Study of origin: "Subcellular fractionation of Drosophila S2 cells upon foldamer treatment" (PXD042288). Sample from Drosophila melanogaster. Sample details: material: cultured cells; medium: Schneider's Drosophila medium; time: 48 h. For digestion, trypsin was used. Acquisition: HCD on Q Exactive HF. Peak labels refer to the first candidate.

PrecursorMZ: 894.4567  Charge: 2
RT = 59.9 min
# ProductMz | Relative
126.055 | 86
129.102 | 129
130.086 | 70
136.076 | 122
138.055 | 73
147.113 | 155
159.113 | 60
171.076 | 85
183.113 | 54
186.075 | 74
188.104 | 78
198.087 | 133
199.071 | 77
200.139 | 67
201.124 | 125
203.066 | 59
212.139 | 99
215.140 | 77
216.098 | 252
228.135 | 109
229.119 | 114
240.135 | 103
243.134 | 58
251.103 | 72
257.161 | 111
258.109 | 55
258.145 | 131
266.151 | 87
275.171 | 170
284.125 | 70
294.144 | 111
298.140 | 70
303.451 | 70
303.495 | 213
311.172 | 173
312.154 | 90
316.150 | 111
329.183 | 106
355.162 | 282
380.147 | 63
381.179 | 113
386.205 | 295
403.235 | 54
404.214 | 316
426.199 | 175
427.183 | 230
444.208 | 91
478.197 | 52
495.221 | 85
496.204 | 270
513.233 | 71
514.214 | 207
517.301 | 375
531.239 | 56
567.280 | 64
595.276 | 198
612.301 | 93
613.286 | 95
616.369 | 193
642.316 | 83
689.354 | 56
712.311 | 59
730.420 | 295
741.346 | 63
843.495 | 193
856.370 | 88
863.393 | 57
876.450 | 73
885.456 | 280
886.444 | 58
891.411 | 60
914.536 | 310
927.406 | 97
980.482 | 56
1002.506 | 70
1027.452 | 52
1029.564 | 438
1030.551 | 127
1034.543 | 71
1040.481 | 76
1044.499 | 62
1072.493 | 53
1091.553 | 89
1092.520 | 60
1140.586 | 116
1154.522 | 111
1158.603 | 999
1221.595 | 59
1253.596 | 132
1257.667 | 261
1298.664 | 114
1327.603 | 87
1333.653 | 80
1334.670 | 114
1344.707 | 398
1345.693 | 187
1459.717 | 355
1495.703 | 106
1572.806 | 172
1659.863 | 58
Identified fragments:
mz,ion
147.113,y1
275.171,y2
404.214,y3
517.301,y4
616.369,y5
730.420,y6
843.495,y7
914.536,y8
1029.564,y9
1158.603,y10
1257.667,y11
1344.707,y12
1459.717,y13
1572.806,y14
1659.863,y15
216.098,b2
329.183,b3
444.208,b4
531.239,b5
129.102,y1-H2O
130.086,y1-NH3
257.161,y2-H2O
258.145,y2-NH3
386.205,y3-H2O
1140.586,y10-H2O
198.087,b2-H2O
199.071,b2-NH3
311.172,b3-H2O
312.154,b3-NH3
426.199,b4-H2O
427.183,b4-NH3
513.233,b5-H2O
514.214,b5-NH3
612.301,b6-H2O
613.286,b6-NH3
741.346,b7-H2O
856.370,b8-H2O
927.406,b9-H2O
1040.481,b10-H2O
1154.522,b11-H2O
1253.596,b12-H2O
1495.703,b14-H2O
188.104,a2
885.456,p-H2O^2
183.113,internal-SL-H2O
200.139,internal-LN-CO
201.124,internal-SL
203.066,internal-DS
215.140,internal-IE-CO
228.135,internal-LN
229.119,internal-LD
243.134,internal-IE
258.109,internal-EQ
298.140,internal-SLD-H2O
316.150,internal-SLD
Potential peptides:
1) QSLDSVEDALNVIEQK	99%
PTMs: none; Elemental formula: C75H126N20O30; Theoretical neutral mass: 1786.8949 Da; Mass error: +2.2 ppm; Backbone bonds with an ion: 15 of 15; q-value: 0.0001; Species: Drosophila melanogaster; Precursor neutral mass: 1786.899 Da; Stretches of unproven order: none